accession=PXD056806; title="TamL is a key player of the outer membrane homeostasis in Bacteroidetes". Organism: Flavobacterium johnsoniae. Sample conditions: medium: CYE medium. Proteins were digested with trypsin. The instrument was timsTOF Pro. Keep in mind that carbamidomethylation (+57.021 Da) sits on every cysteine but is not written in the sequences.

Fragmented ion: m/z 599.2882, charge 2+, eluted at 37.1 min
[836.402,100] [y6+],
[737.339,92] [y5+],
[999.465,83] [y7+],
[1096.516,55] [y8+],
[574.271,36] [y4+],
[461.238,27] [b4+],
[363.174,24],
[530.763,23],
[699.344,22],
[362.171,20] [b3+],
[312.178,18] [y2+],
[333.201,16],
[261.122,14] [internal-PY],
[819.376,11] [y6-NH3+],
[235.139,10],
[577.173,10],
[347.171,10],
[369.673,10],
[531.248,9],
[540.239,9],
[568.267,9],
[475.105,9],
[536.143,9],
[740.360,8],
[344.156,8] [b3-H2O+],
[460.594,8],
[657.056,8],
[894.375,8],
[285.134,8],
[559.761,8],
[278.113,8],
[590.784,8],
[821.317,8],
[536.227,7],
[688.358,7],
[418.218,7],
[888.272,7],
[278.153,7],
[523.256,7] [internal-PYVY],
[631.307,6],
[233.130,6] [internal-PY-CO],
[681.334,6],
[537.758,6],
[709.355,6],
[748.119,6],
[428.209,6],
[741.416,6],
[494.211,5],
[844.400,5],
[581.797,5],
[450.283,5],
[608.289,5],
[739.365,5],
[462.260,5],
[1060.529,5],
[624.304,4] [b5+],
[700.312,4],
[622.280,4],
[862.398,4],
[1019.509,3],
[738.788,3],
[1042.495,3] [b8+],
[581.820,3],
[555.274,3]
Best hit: TPYVYFDRH
Assignment confidence: firm
Runners-up: none found
Formula: C57H76N14O15
Monoisotopic mass: 1196.5615 Da
Explained intensity: 56%
Bond coverage: 7 of 8
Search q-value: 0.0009
Organism: Flavobacterium johnsoniae
Neutral mass: 1196.562 Da
Peptide ends: one end was not made by the enzyme
Order taken from the database: F6-D7